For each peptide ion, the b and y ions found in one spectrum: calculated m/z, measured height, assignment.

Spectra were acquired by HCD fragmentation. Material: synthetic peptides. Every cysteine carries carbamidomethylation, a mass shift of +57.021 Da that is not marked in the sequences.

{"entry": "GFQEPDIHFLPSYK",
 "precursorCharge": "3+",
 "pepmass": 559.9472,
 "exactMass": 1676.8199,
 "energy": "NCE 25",
 "peaks": [[147.1128, 5, "y1"], [205.0972, 30, "b2"], [310.1761, 2, "y2"], [333.1557, 10, "b3"], [446.2398, 7, "y7^2+"], [462.1983, 5, "b4"], [494.2609, 16, "y4"], [502.7818, 29, "y8^2+"], [560.2953, 12, "y9^2+"], [607.3450, 7, "y5"], [608.8217, 100, "y10^2+"], [673.3430, 26, "y11^2+"], [737.3723, 43, "y12^2+"], [754.4134, 11, "y6"], [766.3644, 8, "b13^2+"], [891.4723, 10, "y7"], [1004.5564, 2, "y8"], [1119.5834, 2, "y9"], [1216.6361, 12, "y10"]]}

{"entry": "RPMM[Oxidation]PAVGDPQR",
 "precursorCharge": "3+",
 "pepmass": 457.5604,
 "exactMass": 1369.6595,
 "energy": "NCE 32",
 "peaks": [[175.1190, 17, "y1"], [193.1045, 5, "b3^2+"], [200.6188, 4, "y3^2+"], [254.1611, 8, "b2"], [266.6222, 50, "b4^2+"], [303.1775, 2, "y2"], [315.1485, 11, "b5^2+"], [336.1772, 1, "y6^2+"], [350.6671, 5, "b6^2+"], [385.2016, 39, "b3"], [400.2303, 100, "y3"], [420.2221, 2, "y8^2+"], [428.7120, 1, "b8^2+"], [515.2573, 4, "y4"], [532.2371, 78, "b4"], [572.2787, 37, "y5"], [671.3471, 48, "y6"], [700.3269, 17, "b6"], [742.3842, 4, "y7"], [839.4370, 11, "y8"]]}

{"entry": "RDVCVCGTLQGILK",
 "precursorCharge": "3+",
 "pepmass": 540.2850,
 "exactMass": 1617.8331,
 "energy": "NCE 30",
 "peaks": [[147.1128, 23, "y1"], [187.1441, 4, "y3^2+"], [260.1969, 17, "y2"], [266.1208, 19, "b4^2+"], [272.1353, 3, "b2"], [315.6550, 8, "b5^2+"], [336.2262, 2, "y6^2+"], [371.2037, 19, "b3"], [373.2809, 1, "y3"], [430.3024, 20, "y4"], [474.7049, 2, "b8^2+"], [495.2761, 9, "y9^2+"], [531.2344, 100, "b4"], [558.3610, 21, "y5"], [623.7870, 5, "b11^2+"], [630.3028, 75, "b5"], [671.4450, 26, "y6"], [772.4927, 13, "y7"], [790.3334, 11, "b6"], [829.5142, 64, "y8"], [847.3549, 8, "b7"], [948.4026, 8, "b8"], [989.5448, 30, "y9"], [1246.5667, 4, "b11"]]}

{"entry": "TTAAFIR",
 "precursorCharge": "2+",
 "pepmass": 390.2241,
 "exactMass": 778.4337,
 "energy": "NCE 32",
 "peaks": [[175.1190, 11, "y1"], [203.1026, 12, "b2"], [288.2030, 6, "y2"], [435.2714, 21, "y3"], [506.3085, 44, "y4"], [577.3456, 100, "y5"], [678.3933, 16, "y6"]]}

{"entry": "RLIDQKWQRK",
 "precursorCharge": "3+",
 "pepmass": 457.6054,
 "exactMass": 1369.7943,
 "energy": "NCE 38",
 "peaks": [[147.1128, 3, "y1"], [270.1924, 13, "b2"], [303.2139, 6, "y2"], [309.1795, 3, "y4^2+"], [373.2270, 3, "y5^2+"], [383.2765, 17, "b3"], [431.2725, 26, "y3"], [470.7718, 1, "b7^2+"], [498.3035, 100, "b4"], [617.3518, 65, "y4"], [626.3621, 12, "b5"], [745.4468, 7, "y5"], [754.4570, 6, "b6"]]}

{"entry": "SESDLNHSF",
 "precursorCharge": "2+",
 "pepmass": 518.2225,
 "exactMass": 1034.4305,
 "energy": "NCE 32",
 "peaks": [[166.0863, 9, "y1"], [217.0819, 87, "b2"], [253.1183, 9, "y2"], [304.1139, 7, "b3"], [390.1772, 28, "y3"], [419.1409, 5, "b4"], [504.2201, 21, "y4"], [617.3042, 19, "y5"], [732.3311, 19, "y6"], [783.3268, 4, "b7"], [819.3632, 100, "y7"], [948.4058, 2, "y8"]]}

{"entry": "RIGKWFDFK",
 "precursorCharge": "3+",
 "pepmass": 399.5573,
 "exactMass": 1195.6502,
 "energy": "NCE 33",
 "peaks": [[147.1128, 48, "y1"], [270.1924, 9, "b2"], [294.1812, 100, "y2"], [321.1977, 18, "b5^2+"], [327.2139, 33, "b3"], [394.7319, 7, "b6^2+"], [409.2082, 22, "y3"], [452.2454, 13, "b7^2+"], [455.3089, 76, "b4"], [525.7796, 1, "b8^2+"], [556.2766, 26, "y4"], [641.3882, 5, "b5"], [742.3559, 6, "y5"], [788.4566, 2, "b6"], [903.4835, 3, "b7"]]}

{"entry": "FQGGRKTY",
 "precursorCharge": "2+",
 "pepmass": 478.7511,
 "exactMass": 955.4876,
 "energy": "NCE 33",
 "peaks": [[182.0812, 20, "y1"], [276.1343, 11, "b2"], [341.1876, 4, "y6^2+"], [388.2141, 7, "b7^2+"], [405.2169, 10, "y7^2+"], [674.3733, 4, "b6"], [681.3679, 100, "y6"], [809.4265, 18, "y7"]]}

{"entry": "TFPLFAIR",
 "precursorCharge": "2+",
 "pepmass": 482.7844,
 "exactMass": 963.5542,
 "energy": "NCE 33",
 "peaks": [[175.1190, 8, "y1"], [249.1234, 8, "b2"], [288.2030, 2, "y2"], [358.7263, 34, "y6^2+"], [506.3085, 57, "y4"], [619.3926, 33, "y5"], [716.4454, 100, "y6"]]}

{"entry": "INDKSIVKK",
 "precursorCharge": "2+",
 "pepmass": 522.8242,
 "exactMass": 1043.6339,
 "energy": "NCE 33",
 "peaks": [[147.1128, 100, "y1"], [228.1343, 36, "b2"], [275.2078, 33, "y2"], [343.1612, 13, "b3"], [351.7473, 30, "y6^2+"], [374.2762, 12, "y3"], [409.2607, 22, "y7^2+"], [466.2822, 72, "y8^2+"], [471.2562, 11, "b4"], [487.3603, 10, "y4"], [558.2882, 26, "b5"], [574.3923, 31, "y5"], [671.3723, 24, "b6"], [702.4872, 50, "y6"], [770.4407, 22, "b7"], [817.5142, 44, "y7"], [931.5571, 47, "y8"]]}

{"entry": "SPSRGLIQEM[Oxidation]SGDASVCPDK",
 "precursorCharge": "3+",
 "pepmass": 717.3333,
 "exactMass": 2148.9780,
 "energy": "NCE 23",
 "peaks": [[147.1128, 14, "y1"], [359.1925, 100, "y3"], [420.2403, 25, "b8^2+"], [428.2252, 13, "b4"], [484.7616, 50, "b9^2+"], [519.2231, 59, "y4"], [558.2793, 62, "b10^2+"], [591.7419, 29, "y11^2+"], [598.3307, 39, "b6"], [601.7953, 42, "b11^2+"], [618.2916, 23, "y5"], [630.3061, 13, "b12^2+"], [656.2632, 14, "y12^2+"], [687.8195, 55, "b13^2+"], [705.3236, 88, "y6"], [711.4148, 77, "b7"], [720.2925, 45, "y13^2+"], [723.3381, 28, "b14^2+"], [766.8541, 11, "b15^2+"], [776.3607, 51, "y7"], [776.8345, 14, "y14^2+"], [816.3883, 10, "b16^2+"], [839.4734, 50, "b8"], [891.3876, 27, "y8"], [896.4036, 21, "b17^2+"], [948.4091, 65, "y9"], [968.5160, 43, "b9"], [983.4539, 9, "y18^2+"], [1035.4412, 95, "y10"], [1115.5514, 10, "b10"], [1182.4766, 27, "y11"], [1311.5192, 22, "y12"]]}